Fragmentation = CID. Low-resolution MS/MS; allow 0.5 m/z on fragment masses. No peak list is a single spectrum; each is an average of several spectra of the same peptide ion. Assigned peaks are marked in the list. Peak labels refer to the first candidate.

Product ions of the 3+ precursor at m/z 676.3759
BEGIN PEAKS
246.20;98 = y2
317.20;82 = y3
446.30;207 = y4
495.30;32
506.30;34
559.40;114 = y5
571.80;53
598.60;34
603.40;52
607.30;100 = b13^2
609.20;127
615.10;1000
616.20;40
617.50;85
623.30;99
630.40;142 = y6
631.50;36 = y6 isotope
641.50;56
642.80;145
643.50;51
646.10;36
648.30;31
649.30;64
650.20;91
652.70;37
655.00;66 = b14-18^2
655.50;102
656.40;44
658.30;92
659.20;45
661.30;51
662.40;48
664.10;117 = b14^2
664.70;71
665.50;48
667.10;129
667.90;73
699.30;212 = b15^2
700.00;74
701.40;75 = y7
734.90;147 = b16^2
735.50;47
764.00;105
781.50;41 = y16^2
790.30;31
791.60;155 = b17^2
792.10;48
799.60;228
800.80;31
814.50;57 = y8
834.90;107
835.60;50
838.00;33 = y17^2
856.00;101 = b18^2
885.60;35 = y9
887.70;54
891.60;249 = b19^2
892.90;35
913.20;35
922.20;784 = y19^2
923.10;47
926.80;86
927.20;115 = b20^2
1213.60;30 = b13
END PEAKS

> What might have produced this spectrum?
AIPAINVTSSSTAIAALEAAR (secure, 99%)

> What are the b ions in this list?
b13, b14, b15, b16, b17, b18, b19 and b20.

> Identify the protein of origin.
Fructose-bisphosphate aldolase (fba1, P36580), residues 30 to 50.